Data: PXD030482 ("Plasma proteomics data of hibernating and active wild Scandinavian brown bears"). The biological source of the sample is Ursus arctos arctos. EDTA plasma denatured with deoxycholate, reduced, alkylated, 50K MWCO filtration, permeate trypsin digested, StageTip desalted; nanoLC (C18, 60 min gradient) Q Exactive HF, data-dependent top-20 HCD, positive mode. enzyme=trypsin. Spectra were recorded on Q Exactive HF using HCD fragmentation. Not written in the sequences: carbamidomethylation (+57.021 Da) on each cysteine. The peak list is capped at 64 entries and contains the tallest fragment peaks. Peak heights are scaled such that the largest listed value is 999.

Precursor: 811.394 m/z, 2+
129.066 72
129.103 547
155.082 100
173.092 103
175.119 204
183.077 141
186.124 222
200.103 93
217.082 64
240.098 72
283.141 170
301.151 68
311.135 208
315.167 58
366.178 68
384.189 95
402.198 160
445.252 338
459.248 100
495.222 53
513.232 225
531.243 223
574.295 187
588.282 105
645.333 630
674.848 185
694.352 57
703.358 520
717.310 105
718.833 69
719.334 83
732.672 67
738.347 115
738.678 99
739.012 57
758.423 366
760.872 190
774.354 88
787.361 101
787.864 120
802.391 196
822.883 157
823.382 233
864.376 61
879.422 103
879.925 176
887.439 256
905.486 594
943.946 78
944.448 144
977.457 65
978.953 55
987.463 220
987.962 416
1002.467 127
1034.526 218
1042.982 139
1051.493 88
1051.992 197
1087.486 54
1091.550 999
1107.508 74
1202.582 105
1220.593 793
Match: TDGKEGEFIAEGGGVR
Assignment confidence: firm
Mods: none
Formula: C68H108N20O26
Fragment matches: 175.119 is y1, 186.124 is int. GK, 217.082 is b2, 301.151 is int. DGK, 315.167 is int. GKE, 384.189 is b4-H2O, 402.198 is b4, 445.252 is y5, 513.232 is b5-H2O, 531.243 is b5, 574.295 is y6, 645.333 is y7, 674.848 is y13(2+), 694.352 is y14-H2O(2+), 703.358 is y14(2+), 717.310 is b7, 758.423 is y8, 760.872 is y15(2+), 802.391 is p-H2O(2+), 864.376 is b8, 905.486 is y9, 977.457 is b9, 1034.526 is y10, 1091.550 is y11, 1202.582 is y12-H2O, 1220.593 is y12